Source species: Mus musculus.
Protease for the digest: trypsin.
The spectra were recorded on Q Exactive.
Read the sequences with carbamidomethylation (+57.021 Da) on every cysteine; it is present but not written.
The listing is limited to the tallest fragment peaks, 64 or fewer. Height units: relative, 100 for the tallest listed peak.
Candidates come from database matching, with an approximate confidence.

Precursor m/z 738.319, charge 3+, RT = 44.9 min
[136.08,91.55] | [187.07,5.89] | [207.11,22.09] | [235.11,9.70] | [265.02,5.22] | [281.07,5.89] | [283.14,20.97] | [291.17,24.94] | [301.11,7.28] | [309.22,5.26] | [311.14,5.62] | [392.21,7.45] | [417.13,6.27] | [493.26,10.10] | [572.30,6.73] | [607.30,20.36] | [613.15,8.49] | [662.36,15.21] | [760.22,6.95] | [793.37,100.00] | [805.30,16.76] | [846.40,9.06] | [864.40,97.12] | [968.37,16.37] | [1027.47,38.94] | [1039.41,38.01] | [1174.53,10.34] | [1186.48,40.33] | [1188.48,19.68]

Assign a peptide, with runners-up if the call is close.
* MKDDEGEYAFYAGENTTSGK	confident

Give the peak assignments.
y8 = 793.37 | y9 = 864.40 | Y immonium = 136.08 | b10 = 1186.48 | y10 = 1027.47 | b9 = 1039.41 | y3 = 291.17 | internal YA-CO = 207.11 | internal FY-CO = 283.14 | y6 = 607.30 | b7 = 805.30 | b8 = 968.37 | y11 = 1174.53 | y5 = 493.26 | internal YA = 235.11 | y9-H2O = 846.40 | y4 = 392.21 | b5-H2O 2+ = 301.11 | internal DDEG = 417.13 | internal EG = 187.07 | internal FY = 311.14

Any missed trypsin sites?
Cleavage was missed after K2, for a total of 1.

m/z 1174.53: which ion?
The peak at m/z 1174.53 is assigned to y11, which represents the last 11 residues (FYAGENTTSGK), charge 1+.